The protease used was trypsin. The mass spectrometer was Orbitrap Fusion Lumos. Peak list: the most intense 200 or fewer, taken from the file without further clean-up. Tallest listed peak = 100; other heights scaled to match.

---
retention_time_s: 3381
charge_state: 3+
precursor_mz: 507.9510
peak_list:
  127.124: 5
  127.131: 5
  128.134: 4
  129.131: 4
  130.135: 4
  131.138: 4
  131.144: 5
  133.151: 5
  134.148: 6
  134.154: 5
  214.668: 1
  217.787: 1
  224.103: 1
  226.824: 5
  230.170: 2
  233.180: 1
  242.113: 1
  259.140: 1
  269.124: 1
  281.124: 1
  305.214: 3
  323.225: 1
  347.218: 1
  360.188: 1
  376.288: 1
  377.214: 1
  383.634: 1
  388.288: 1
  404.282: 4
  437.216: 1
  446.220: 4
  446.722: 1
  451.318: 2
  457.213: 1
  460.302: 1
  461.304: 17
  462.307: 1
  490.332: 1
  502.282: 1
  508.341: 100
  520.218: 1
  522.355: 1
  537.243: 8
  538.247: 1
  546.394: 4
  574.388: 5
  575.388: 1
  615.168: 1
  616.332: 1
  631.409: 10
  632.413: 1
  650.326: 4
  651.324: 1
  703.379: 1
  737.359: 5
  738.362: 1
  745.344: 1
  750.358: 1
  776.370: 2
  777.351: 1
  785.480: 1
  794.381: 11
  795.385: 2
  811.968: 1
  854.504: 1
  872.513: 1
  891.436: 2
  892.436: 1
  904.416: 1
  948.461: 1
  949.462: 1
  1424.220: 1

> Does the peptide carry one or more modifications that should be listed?
Yes, namely a TMTpro tag on the N-terminus and carbamidomethylation on C9.

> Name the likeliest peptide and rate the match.
* (tmtpro)-VGIGPGSIC(cam)TTR: very strong

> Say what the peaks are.
tag reporter	127.124
tag reporter	127.131
tag reporter	128.134
tag reporter	129.131
tag reporter	130.135
tag reporter	131.138
tag reporter	131.144
tag reporter	133.151
tag reporter	134.148
tag reporter	134.154
internal-PGS-H2O	224.103
internal-PGS	242.113
y2-NH3	259.140
y4++	269.124
cleaved tag	305.214
y3-NH3	360.188
a1	376.288
y3	377.214
b1	404.282
y8-H2O++	437.216
y8++	446.220
y8++ 13C	446.722
b2	461.304
b2 13C	462.307
y4-NH3	520.218
y4	537.243
y4 13C	538.247
a3	546.394
b3	574.388
b3 13C	575.388
b4	631.409
b4 13C	632.413
y5	650.326
y5 13C	651.324
y6	737.359
y6 13C	738.362
y7-H2O	776.370
y7-NH3	777.351
b6	785.480
y7	794.381
y7 13C	795.385
b7-H2O	854.504
b7	872.513
y8	891.436
y8 13C	892.436
y9	948.461
y9 13C	949.462

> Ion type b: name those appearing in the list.
b1, b2, b3, b4, b6 and b7.